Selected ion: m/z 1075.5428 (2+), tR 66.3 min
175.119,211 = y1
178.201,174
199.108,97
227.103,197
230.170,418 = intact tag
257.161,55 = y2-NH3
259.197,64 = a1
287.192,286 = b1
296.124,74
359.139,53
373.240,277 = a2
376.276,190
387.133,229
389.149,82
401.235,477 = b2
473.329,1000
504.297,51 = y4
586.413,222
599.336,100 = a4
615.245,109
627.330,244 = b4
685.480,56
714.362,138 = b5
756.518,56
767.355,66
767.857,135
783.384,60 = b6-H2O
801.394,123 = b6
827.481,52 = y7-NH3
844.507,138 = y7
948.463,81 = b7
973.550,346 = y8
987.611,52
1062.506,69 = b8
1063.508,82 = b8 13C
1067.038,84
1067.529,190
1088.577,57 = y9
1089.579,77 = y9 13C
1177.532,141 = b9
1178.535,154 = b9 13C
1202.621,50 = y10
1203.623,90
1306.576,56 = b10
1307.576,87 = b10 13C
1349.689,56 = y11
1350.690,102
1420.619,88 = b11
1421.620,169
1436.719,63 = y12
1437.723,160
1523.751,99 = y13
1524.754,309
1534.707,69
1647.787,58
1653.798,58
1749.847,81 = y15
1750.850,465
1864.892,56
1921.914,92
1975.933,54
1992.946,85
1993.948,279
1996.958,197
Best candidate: [TMT6plex]-GNPESSFNDENLLMVVR
P(correct): 99%
Error: +1.6 ppm; Explained intensity: 45%; Backbone bonds with an ion: 12 of 16; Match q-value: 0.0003; Protein: Cytochrome P450 2D9 (Cyp2d9, P11714); Position in protein: 287-303; Order taken from the database: P3-E4, M14-V16

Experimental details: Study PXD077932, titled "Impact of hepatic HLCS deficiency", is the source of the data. The sample under study is from Mus musculus. The enzyme used for digestion was trypsin. Acquired on Orbitrap Fusion Lumos with HCD.